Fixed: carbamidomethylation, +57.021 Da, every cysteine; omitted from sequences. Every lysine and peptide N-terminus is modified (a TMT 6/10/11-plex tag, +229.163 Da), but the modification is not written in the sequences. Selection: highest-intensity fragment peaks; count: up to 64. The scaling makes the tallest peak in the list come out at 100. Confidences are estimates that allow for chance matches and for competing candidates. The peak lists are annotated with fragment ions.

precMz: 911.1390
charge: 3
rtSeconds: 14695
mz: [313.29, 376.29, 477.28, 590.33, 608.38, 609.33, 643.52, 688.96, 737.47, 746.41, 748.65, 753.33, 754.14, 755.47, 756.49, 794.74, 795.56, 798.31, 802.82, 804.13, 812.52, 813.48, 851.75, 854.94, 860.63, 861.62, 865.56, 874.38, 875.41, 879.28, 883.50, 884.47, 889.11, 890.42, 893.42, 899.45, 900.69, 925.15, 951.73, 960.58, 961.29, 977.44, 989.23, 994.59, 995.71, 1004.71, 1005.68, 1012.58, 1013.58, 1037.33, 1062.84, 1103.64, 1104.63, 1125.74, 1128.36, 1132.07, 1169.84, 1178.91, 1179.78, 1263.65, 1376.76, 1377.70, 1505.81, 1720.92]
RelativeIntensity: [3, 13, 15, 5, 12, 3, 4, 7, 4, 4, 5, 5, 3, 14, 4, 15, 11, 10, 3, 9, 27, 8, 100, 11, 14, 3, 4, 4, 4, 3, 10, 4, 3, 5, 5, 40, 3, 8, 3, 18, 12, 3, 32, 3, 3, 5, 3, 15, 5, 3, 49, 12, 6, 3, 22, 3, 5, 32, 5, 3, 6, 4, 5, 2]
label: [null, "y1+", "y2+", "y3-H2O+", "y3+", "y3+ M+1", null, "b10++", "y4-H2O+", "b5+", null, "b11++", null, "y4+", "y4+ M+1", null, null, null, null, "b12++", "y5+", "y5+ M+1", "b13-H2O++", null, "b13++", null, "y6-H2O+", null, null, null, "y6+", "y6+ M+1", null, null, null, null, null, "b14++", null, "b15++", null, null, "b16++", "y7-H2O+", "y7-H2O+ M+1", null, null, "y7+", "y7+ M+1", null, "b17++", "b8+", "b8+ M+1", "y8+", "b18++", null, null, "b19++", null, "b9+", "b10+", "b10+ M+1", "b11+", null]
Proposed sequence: FANALEEVCIETIEAGFMTK (secure)
Mods: only the fixed ones; Elemental formula: C116[13C]8H197N25[15N]2O37S2; Calculated monoisotopic mass: 2730.4014 Da; Error: -2.3 ppm; Explained intensity: 73%; Bond coverage: 13 of 19; Peptide ends: one end was not made by the enzyme; Residues whose order the peaks leave open: F1-L5, E6-V8

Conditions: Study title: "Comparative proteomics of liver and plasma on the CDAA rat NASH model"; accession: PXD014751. The sample material stems from Rattus norvegicus. Experimental condition: strain: Han Wistar (RjHan:WI); time: 12 weeks on diet; diet: CDAA and CSAA animals mixed in one TMT plex. Peptides were produced with trypsin as the protease. Acquisition: CID on Orbitrap Fusion Lumos. Low-resolution MS/MS; allow 0.5 m/z on fragment masses.